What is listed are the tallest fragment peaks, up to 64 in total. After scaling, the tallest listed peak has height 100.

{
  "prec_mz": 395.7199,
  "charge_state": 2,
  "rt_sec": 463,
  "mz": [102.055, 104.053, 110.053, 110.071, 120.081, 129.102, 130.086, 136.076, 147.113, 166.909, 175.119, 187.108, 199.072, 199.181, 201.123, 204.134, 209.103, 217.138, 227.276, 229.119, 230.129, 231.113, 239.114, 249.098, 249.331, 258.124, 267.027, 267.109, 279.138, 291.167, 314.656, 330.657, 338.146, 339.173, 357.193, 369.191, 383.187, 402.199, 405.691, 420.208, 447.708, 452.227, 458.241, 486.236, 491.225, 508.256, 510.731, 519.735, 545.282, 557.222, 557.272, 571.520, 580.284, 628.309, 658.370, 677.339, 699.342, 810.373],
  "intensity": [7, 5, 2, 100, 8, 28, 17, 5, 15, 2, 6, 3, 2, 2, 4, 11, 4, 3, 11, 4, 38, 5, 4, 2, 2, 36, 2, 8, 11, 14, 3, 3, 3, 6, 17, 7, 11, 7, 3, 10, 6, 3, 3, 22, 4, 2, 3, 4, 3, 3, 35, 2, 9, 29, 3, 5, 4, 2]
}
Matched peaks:
  147.113 y1
  204.134 y2
  291.167 y3
  420.208 y4
  129.102 y1-H2O
  130.086 y1-NH3
  187.108 y2-NH3
  402.199 y4-H2O
  102.055 imm. E
Leading candidate: KELESGK
Posterior probability: 0.65

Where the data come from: Proteins were digested with trypsin. Frag. method: HCD.